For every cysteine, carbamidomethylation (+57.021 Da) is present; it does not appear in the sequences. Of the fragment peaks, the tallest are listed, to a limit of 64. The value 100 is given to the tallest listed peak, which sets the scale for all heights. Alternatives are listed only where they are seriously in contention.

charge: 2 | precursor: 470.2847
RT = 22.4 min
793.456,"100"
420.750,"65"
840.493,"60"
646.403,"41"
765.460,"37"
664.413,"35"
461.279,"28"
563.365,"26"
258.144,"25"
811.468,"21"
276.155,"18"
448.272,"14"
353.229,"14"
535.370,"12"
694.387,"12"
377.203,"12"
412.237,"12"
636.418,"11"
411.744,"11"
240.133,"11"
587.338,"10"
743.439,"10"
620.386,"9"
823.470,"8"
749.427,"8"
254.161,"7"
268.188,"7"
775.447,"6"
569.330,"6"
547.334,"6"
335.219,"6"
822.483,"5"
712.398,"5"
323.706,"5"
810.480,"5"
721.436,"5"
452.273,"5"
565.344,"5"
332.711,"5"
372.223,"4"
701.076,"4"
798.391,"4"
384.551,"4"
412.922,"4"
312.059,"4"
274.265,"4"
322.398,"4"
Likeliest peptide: VPRPITEK
How sure: high, 99%
Monoisotopic mass: 938.5549 Da
Intensity explained: 83%
Bond coverage: 6 of 7
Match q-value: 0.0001
Protein match: V-type proton ATPase catalytic subunit A (CTHT_0027860, G0S792)
Measured neutral mass: 938.555 Da
Fragment matches: y2 = 276.155 | y3 = 377.203 | y5 = 587.338 | y6 = 743.439 | y6²⁺ = 372.223 | y7 = 840.493 | y7²⁺ = 420.750 | b3 = 353.229 | b5 = 563.365 | b6 = 664.413 | b6²⁺ = 332.711 | b7 = 793.456 | y2-H2O = 258.144 | y5-H2O = 569.330 | y7-H2O = 822.483 | y7-NH3 = 823.470 | y7-H2O²⁺ = 411.744 | y7-NH3²⁺ = 412.237 | b3-H2O = 335.219 | b6-H2O = 646.403 | b6-H2O²⁺ = 323.706 | b7-H2O = 775.447 | a5 = 535.370 | a6 = 636.418 | a7 = 765.460 | prec-H2O²⁺ = 461.279 | int PR = 254.161 | int PRPIT = 565.344 | int PRPITE = 694.387

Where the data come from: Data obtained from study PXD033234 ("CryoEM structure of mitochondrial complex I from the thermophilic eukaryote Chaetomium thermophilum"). The sample analysed here came from Thermochaetoides thermophila. Recorded for this sample: material: purified mitochondrial complex I. Enzyme: trypsin. Acquisition: HCD on Orbitrap Fusion Lumos.